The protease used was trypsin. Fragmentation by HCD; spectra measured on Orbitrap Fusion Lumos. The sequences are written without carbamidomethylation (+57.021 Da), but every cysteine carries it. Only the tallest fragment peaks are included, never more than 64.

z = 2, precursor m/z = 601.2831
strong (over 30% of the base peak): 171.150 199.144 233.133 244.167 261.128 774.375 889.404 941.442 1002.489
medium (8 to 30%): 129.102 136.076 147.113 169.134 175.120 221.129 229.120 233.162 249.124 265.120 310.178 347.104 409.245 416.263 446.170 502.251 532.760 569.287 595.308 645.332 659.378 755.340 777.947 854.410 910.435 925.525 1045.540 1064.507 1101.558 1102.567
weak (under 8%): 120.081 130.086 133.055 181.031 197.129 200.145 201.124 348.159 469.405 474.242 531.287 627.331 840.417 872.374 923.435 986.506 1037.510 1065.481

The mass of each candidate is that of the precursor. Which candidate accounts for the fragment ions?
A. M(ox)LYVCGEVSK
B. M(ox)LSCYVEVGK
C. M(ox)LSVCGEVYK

Option: C; peptide: M(ox)LSVCGEVYK. Counting the matched b and y ions gives 3 for A, 5 for B and 9 for C.

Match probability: 0.99
Peaks accounted for:
941.442: y8
233.133: a2
261.128: b2
755.340: y6
854.410: y7
310.178: y2
569.287: prec-CH4SO^2
147.113: y1
136.076: Y immonium
409.245: y3
347.104: int. CGE
595.308: y5
446.170: int. VCGE
129.102: y1-H2O
197.129: b2-CH4SO
923.435: y8-H2O
348.159: b3
130.086: y1-NH3
Another precursor seems to contribute: VVIDENDGALR/2 at m/z 600.81, with y1 175.120, b2 199.144, y4 416.263, y5 531.287, y6 645.332, y7 774.375, y8 889.404, y9 1002.489, y10 1101.558